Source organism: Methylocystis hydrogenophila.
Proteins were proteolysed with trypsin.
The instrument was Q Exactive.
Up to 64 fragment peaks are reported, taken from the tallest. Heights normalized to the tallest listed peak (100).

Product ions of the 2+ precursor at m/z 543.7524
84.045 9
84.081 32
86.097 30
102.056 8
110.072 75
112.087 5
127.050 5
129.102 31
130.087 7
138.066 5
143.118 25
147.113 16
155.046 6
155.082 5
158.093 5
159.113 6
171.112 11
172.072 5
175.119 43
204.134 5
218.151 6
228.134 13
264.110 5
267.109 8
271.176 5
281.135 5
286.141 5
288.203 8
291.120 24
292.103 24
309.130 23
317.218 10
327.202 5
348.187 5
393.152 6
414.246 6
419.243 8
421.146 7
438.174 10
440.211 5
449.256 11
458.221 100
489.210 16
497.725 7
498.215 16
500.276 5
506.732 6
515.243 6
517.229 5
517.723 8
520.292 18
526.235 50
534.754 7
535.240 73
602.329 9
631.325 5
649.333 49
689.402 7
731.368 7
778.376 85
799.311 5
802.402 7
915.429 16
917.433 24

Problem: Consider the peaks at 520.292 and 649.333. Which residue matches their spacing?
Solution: Peak-to-peak difference 129.041; matches glutamate (E), residue mass 129.043.

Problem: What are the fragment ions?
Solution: 175.119 -> y(1) +R | 288.203 -> y(2) +L | 419.243 -> y(3) +M | 520.292 -> y(4) +T | 649.333 -> y(5) +E | 778.376 -> y(6) +E | 915.429 -> y(7) +H | 458.221 -> y(7)++ | 515.243 -> y(8)++ +N | 172.072 -> b(2) +GN | 309.130 -> b(3) +H | 438.174 -> b(4) +E | 799.311 -> b(7) +ETM | 158.093 -> y(1)-NH3 | 271.176 -> y(2)-NH3 | 631.325 -> y(5)-H2O | 506.732 -> y(8)-NH3++ | 155.046 -> b(2)-NH3 | 291.120 -> b(3)-H2O | 292.103 -> b(3)-NH3 | 421.146 -> b(4)-NH3 | 281.135 -> a(3) | 535.240 -> precursor-NH3++ | 267.109 -> int HE | 84.045 -> imm(E-H2O) | 86.097 -> imm(L/I) | 102.056 -> imm(E) | 110.072 -> imm(H) | 112.087 -> imm(R-NH3)

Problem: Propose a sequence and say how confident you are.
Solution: GNHEETMLR - 0.99